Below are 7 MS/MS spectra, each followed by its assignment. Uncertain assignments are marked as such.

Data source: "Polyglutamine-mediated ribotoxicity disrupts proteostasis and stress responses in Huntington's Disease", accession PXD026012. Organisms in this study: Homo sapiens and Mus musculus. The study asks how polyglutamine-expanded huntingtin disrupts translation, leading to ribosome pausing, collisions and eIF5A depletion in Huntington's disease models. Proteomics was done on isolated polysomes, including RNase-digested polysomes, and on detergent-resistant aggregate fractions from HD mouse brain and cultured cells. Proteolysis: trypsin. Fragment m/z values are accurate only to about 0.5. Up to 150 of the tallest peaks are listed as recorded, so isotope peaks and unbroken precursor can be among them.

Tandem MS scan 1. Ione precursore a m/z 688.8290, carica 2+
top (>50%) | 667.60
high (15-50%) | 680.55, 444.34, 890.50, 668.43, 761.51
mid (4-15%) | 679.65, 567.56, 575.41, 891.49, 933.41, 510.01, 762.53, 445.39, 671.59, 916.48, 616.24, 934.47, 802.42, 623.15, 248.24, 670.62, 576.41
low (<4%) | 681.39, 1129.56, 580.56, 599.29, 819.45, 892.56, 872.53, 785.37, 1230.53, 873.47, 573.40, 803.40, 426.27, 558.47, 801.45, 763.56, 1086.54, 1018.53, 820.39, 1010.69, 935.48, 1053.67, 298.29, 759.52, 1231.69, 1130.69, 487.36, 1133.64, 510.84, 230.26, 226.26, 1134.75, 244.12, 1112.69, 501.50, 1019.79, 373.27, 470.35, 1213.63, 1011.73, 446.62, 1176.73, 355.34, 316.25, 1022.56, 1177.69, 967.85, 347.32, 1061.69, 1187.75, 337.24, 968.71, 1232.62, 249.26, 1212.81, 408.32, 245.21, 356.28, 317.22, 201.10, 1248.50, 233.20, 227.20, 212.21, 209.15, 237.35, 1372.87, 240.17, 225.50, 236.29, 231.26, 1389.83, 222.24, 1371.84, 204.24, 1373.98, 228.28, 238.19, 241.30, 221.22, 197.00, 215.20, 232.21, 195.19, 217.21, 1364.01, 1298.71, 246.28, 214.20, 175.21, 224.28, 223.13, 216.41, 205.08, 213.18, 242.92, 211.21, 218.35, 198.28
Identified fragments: no assignments
Best candidate: unknown

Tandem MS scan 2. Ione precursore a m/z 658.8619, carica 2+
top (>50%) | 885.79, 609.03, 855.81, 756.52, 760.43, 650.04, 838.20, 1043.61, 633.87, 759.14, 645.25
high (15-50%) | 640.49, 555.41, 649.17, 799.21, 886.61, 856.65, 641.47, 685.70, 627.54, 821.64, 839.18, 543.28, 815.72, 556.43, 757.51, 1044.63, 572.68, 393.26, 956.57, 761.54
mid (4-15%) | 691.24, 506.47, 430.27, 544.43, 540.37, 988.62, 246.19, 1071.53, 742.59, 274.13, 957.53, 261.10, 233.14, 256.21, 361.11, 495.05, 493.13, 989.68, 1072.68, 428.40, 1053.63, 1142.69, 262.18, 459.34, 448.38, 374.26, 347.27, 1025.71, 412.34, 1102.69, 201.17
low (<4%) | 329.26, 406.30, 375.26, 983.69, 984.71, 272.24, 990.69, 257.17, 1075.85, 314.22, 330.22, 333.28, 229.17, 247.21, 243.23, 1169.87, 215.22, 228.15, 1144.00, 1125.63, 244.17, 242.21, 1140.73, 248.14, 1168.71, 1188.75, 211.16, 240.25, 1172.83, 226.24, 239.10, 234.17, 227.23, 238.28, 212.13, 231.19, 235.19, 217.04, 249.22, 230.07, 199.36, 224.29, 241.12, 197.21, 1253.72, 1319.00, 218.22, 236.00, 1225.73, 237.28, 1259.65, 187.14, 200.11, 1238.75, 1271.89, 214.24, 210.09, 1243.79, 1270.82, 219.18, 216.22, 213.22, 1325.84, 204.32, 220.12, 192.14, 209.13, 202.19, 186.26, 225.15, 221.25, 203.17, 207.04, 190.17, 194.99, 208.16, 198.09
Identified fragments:
  650.04 parent-H2O++
  838.20 b7-H2O+
  759.14 y7+
  799.21 b6+
  839.18 b7-H2O+ 13C
  430.27 b3+
  246.19 y2+
  1071.53 b9+
  1072.68 b9+ 13C
  333.28 y3+
Best candidate: [+43.0058]-QEEKQIGKSVK
Conf.: very low
Next best: none in contention

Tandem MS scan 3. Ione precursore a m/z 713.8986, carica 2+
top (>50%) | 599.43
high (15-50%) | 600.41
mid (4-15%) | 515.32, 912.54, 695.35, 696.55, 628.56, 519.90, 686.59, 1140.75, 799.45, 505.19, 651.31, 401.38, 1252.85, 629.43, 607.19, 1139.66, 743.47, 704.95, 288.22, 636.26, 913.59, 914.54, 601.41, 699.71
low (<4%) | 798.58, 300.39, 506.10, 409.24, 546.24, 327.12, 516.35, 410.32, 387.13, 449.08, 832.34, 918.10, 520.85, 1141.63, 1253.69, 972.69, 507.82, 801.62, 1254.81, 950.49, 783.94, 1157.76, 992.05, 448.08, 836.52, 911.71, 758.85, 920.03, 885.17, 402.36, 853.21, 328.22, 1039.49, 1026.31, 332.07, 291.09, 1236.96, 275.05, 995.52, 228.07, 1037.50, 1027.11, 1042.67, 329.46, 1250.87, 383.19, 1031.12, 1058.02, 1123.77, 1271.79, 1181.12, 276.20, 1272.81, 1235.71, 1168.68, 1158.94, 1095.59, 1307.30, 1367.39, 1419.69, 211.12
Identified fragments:
  515.32 y4+
  912.54 b8+
  628.56 y5+
  1140.75 y10-NH3+
  799.45 b7+
  401.38 y3+
  704.95 parent-H2O++
  288.22 y2+
  798.58 y7+
  516.35 y4+ 13C
  1141.63 y10-NH3+ 13C
  1157.76 y10+
  402.36 y3+ 13C
  1158.94 y10+ 13C
Best candidate: [+43.0058]-IIDEDGLLNLIR
Conf.: high
Next best: none in contention
Chemical formula: C62H107N17O21
Order taken from the database: I1-I2, D3-D5, G6-L7, I11-R12

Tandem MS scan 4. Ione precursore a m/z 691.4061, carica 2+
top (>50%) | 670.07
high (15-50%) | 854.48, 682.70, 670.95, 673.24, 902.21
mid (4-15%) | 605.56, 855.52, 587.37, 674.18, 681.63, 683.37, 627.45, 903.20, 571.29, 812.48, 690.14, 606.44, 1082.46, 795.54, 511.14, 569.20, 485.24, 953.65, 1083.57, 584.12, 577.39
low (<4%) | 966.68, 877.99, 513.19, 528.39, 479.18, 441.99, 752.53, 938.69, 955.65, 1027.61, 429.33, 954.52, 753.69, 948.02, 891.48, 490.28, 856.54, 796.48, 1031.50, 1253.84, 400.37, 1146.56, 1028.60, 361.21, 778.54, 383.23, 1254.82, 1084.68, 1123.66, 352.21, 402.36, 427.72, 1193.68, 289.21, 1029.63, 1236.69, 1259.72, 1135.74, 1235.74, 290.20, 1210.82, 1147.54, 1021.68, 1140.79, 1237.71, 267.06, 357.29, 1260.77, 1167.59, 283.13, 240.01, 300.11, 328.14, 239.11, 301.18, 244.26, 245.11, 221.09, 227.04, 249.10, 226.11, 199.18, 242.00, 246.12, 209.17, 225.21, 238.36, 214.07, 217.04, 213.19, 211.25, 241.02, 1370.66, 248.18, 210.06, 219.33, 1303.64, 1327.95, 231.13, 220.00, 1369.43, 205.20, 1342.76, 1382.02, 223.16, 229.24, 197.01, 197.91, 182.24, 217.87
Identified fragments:
  854.48 y8+
  682.70 parent-H2O++
  855.52 y8+ 13C
  587.37 y5+
  683.37 parent-NH3++
  795.54 b7+
  953.65 y9+
  528.39 b4+
  429.33 b3+
  954.52 y9+ 13C
  490.28 y4+
  796.48 b7+ 13C
Best candidate: K[+43.0058]KEVPAVPETLK
Conf.: low
Next best: KK[+43.0058]EVPAVPETLK - very low; [+43.0058]-KKEVPAVPETLK - very low

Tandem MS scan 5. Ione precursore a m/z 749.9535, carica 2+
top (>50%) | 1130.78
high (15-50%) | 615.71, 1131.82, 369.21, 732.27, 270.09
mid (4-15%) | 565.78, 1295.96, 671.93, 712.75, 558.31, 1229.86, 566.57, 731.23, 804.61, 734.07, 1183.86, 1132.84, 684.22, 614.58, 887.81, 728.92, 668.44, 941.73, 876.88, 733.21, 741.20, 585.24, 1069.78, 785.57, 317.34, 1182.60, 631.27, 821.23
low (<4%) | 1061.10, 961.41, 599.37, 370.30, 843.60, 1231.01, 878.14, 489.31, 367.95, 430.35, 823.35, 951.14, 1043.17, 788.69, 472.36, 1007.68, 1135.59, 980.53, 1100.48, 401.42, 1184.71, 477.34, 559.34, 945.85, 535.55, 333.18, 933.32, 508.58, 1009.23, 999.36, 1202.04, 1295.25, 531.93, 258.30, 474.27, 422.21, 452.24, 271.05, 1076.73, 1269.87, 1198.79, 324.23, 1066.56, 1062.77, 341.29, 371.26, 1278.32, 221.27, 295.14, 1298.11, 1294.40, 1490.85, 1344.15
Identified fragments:
  1130.78 y11+
  615.71 y12++
  1131.82 y11+ 13C
  369.21 b3+
  270.09 b2+
  565.78 y11++
  1295.96 b12+
  671.93 y13++
  558.31 y6+
  1229.86 y12+
  804.61 y8+
  941.73 b8+
  741.20 parent-H2O++
  1069.78 b10+
  317.34 y3+
  1182.60 b11+
  370.30 b3+ 13C
  1231.01 y12+ 13C
  430.35 y4+
  980.53 b9-H2O+
  559.34 y6+ 13C
Best candidate: [+43.0058]-LLVPTQFVGAIIGK
Conf.: moderate
Next best: [+43.0058]-ILVPTQFVGAIIGK - very low

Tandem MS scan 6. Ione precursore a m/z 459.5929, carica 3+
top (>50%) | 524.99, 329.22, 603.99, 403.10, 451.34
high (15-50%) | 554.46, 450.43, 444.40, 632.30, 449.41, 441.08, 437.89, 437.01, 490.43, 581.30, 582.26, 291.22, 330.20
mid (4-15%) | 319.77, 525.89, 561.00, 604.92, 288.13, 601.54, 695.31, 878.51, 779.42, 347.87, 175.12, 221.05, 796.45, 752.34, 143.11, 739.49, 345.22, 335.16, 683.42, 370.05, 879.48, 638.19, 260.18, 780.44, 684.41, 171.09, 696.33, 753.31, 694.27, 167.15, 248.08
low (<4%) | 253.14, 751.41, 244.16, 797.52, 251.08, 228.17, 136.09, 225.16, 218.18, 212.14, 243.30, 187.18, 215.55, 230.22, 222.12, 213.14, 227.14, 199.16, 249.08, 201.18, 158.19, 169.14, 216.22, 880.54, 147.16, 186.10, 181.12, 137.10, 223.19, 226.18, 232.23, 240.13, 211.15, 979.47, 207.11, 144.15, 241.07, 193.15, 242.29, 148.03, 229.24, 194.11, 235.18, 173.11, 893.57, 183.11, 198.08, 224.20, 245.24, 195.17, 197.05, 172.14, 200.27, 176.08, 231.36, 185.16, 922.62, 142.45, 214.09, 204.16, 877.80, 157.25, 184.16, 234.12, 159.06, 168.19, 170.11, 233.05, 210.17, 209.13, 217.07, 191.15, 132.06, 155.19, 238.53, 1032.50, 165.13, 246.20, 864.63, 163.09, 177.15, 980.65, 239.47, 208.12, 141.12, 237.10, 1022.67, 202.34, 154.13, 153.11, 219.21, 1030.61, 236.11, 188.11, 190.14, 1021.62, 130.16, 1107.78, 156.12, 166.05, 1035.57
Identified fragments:
  524.99 b9++
  329.22 y3+
  603.99 y10++
  403.10 y10+++
  554.46 y9++
  444.40 y4+
  490.43 y8++
  581.30 y5+
  291.22 y5++
  347.87 y6++
  175.12 y1+
  796.45 b7+
  143.11 a2+
  683.42 b6+
  171.09 b2+
  694.27 y6+
  797.52 b7+ 13C
Best candidate: GIVKD[+57.0215]IIHDPGR
Conf.: moderate
Next best: GIVK[+57.0215]DIIHDPGR - very low

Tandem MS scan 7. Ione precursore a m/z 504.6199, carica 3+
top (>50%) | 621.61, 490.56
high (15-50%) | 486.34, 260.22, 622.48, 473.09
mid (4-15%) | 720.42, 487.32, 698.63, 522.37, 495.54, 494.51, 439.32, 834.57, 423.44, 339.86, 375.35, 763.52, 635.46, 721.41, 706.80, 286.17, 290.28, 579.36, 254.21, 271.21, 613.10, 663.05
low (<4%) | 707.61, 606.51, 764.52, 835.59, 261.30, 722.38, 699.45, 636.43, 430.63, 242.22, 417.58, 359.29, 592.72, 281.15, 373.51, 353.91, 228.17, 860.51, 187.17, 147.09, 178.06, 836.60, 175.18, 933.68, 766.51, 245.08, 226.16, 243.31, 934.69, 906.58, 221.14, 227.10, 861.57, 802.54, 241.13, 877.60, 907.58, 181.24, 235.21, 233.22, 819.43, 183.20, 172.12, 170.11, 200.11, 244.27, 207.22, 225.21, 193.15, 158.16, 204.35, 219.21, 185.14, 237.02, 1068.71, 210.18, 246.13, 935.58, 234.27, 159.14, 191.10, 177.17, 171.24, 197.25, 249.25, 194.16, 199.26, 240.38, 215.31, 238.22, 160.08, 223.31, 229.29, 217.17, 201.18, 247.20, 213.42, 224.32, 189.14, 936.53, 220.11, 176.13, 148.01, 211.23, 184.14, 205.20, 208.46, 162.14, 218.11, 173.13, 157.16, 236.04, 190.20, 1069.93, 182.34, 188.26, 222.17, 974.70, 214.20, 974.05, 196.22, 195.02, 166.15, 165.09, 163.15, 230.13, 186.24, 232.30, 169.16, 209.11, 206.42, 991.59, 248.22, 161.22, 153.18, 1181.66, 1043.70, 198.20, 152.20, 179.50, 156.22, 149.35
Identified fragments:
  621.61 y12++
  698.63 y13-NH3++
  522.37 y4+
  439.32 b9++
  834.57 y7+
  339.86 b7++
  375.35 b8++
  763.52 y6+
  635.46 y5+
  290.28 b6++
  579.36 b6+
  254.21 b2-NH3+
  764.52 y6+ 13C
  835.59 y7+ 13C
  636.43 y5+ 13C
  359.29 y3+
Best candidate: VK[+43.0058]GGGHVAQIYAIR
Conf.: low
Next best: [+43.0058]-VKGGGHVAQIYAIR - very low